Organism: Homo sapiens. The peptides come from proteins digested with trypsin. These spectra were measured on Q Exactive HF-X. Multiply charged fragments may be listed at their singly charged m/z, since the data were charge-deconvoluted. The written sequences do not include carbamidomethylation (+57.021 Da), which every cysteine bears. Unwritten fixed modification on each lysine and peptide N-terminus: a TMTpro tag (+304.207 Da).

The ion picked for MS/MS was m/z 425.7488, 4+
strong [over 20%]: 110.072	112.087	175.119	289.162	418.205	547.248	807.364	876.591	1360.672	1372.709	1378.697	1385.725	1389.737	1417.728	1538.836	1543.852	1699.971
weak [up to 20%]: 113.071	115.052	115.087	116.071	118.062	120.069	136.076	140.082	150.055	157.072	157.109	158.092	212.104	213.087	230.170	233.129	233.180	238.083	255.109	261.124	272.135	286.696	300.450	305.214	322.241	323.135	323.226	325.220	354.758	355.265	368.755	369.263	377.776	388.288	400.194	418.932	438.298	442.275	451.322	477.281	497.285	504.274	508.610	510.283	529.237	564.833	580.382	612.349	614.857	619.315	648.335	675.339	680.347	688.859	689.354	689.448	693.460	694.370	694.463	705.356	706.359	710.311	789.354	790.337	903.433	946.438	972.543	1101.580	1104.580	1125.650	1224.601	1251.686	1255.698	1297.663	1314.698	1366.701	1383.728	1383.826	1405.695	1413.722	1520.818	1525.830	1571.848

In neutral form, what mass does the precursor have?
1698.966 Da, which is the difference m/z − 1.00728 multiplied by 4.

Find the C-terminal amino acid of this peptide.
Arginine, written R.

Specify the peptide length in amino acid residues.
Length: 8 residues.

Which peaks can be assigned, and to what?
175.12 [y1 +R], 289.16 [y2 +N], 418.21 [y3 +E], 547.25 [y4 +E], 710.31 [y5 +Y], 807.36 [y6 +P], 369.26 [b1^2 +K], 157.11 [y1-H2O], 158.09 [y1-NH3], 272.14 [y2-NH3], 400.19 [y3-H2O], 529.24 [y4-H2O], 789.35 [y6-H2O], 790.34 [y6-NH3], 946.44 [y7-NH3], 876.59 [b2-NH3], 1699.97 [p], 112.09 [Imm-R-NH3], 136.08 [Imm-Y], 305.21 [whole tag]

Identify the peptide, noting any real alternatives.
KRPYEENR
ID confidence: almost certain

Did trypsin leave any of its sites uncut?
The sequence shows 1: after K1.

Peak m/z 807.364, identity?
m/z 807.364 corresponds to y6, i.e. the last 6 residues (PYEENR), charge 1+.